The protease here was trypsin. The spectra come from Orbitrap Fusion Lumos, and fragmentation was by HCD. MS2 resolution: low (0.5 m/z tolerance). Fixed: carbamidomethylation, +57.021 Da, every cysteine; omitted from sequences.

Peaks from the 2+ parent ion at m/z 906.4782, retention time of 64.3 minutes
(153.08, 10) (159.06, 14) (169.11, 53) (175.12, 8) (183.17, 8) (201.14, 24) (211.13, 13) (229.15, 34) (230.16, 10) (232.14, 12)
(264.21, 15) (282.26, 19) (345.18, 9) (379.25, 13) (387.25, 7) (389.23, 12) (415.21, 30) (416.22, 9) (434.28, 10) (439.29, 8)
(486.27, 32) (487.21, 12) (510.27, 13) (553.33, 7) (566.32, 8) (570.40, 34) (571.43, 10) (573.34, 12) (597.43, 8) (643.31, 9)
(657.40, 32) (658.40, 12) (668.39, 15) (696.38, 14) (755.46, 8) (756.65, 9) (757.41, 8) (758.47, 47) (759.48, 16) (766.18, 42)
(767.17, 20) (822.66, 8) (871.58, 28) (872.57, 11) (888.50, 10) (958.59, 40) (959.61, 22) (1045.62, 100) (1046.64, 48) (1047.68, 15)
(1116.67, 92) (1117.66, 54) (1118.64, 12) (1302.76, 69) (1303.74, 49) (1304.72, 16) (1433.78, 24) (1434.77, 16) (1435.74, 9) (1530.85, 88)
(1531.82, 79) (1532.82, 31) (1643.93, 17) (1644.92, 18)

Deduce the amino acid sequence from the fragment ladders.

The precursor's neutral mass is 1810.942 Da, given m/z 906.4782 and charge 2+.

y ladder as read from the C-terminus, with water plus a proton (19.018) as the base:
y1 175.12: +156.10 = R
y2 232.14: +57.02 = G
y3 345.18: +113.04 = L/I
y5 570.40: +225.22 = a mass that would fit K/Q + P
y6 657.40: +87.00 = S
y7 758.47: +101.07 = T
y8 871.58: +113.11 = L/I
y9 958.59: +87.01 = S
y10 1045.62: +87.03 = S
y11 1116.67: +71.05 = A
y12 1302.76: +186.09 = W
y13 1433.78: +131.02 = M
y14 1530.85: +97.07 = P
y15 1643.93: +113.08 = L/I
Taking the last y ion from MH+ leaves 168.02 = a mass that would fit A + P

b series, read from the N-terminus, starting from a proton (1.007):
b2 169.11: +168.10 = a mass that would fit A + P
b3 282.26: +113.15 = L/I
b4 379.25: +96.99 = P
b5 510.27: +131.02 = M
b6 696.38: +186.11 = W

Result: [gap 168.10]LPMWASSLTS[gap 225.22]LGR, incomplete where a mass is shown. L is written for L/I.

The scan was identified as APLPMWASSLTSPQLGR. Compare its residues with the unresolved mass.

168.10 Da is AP, whose residues add up to 168.090.
225.22 Da is PQ, whose residues add up to 225.111.
Calculated mass 1810.940 Da; observed 1810.942 Da.

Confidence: near certain
Ions assigned:
159.06: Imm-W
169.11: b2
175.12: y1
232.14: y2
264.21: b3-H2O
282.26: b3
345.18: y3
379.25: b4
510.27: b5
553.33: y5-NH3
570.40: y5
571.43: y5 13C
657.40: y6
658.40: y6 13C
668.39: a6
696.38: b6
758.47: y7
759.48: y7 13C
766.18: y14++
822.66: y15++
871.58: y8
872.57: y8 13C
958.59: y9
959.61: y9 13C
1045.62: y10
1046.64: y10 13C
1116.67: y11
1117.66: y11 13C
1302.76: y12
1303.74: y12 13C
1433.78: y13
1434.77: y13 13C
1530.85: y14
1531.82: y14 13C
1643.93: y15
1644.92: y15 13C